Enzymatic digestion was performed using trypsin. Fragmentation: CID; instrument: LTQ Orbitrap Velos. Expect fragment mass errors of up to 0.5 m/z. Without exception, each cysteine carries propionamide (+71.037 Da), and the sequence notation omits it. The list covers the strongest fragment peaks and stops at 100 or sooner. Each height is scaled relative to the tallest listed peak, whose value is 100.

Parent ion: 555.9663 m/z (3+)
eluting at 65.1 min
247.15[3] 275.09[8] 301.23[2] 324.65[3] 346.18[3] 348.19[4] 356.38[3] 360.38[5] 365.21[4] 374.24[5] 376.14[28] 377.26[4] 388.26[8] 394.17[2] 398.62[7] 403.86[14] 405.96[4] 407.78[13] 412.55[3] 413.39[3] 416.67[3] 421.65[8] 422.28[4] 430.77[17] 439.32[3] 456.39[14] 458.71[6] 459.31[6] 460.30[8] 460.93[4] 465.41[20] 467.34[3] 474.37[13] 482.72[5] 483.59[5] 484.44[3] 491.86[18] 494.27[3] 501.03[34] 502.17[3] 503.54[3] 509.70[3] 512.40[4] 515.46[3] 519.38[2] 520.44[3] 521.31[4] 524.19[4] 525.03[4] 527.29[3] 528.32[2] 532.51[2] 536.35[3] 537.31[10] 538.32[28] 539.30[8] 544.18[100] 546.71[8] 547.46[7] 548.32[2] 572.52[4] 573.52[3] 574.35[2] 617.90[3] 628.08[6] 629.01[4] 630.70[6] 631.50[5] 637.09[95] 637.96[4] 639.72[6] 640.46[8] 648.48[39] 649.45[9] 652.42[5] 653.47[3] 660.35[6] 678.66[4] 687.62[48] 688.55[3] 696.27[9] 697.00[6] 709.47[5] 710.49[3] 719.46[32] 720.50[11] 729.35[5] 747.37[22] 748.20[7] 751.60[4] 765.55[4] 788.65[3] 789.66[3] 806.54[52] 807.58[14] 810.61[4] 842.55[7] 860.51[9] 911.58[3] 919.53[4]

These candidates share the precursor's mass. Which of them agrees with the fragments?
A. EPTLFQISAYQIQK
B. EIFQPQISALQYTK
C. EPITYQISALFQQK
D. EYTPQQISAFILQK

EYTPQQISAFILQK, listed as D.

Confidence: 99%
Identified fragments: 275.09 y2 or b2-H2O | 376.14 b3-H2O | 377.26 b3-H2O+i | 388.26 y3 | 394.17 b3 | 403.86 y7^2 | 421.65 b7-H2O^2 | 430.77 b7^2 | 465.41 b8-H2O^2 | 474.37 b8^2 | 501.03 b9-H2O^2 | 637.09 y11^2 | 648.48 y5 | 649.45 y5+i | 687.62 y12^2 | 696.27 b12^2 | 719.46 y6 | 720.50 y6+i | 747.37 b6 | 748.20 b6+i | 806.54 y7 | 807.58 y7+i | 860.51 b7